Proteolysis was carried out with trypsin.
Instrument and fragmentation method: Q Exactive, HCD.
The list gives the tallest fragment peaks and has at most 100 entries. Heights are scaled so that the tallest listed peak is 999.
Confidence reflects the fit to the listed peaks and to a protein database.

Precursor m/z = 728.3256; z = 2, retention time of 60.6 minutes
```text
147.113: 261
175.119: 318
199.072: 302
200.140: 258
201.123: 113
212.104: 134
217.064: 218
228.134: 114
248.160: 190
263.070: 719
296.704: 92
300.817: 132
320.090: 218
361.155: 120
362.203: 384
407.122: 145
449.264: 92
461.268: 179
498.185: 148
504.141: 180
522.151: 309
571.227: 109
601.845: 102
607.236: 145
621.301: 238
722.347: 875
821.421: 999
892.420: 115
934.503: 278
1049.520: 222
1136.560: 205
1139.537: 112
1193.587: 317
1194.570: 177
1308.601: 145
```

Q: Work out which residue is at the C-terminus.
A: It is lysine (K).

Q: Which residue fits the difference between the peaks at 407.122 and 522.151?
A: A gap of 115.029 fits aspartate (D), residue mass 115.027.

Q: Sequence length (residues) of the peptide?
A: Residue count: 13.

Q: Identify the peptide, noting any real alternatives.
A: {"M(+15.99)DGSDIVTC(+57.02)VNTK": "99%"}

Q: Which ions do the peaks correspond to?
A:
147.113  y1
199.072  b2-CH4SO
201.123  int. VT
248.160  y2
263.070  b2
320.090  b3
361.155  int. VTC(+57.02)
362.203  y3
407.122  b4
461.268  y4
504.141  b5-H2O
522.151  b5
621.301  y5
722.347  y6
821.421  y7
934.503  y8
1049.520  y9
1136.560  y10
1193.587  y11
1308.601  y12

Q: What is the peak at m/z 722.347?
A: What appears at m/z 722.347 is y6, namely the last 6 residues (TCVNTK), charge 1+.

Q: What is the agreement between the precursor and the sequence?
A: Theoretical m/z = 728.3263, thus error = -1.0 ppm.

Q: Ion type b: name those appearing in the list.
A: b2, b3, b4 and b5.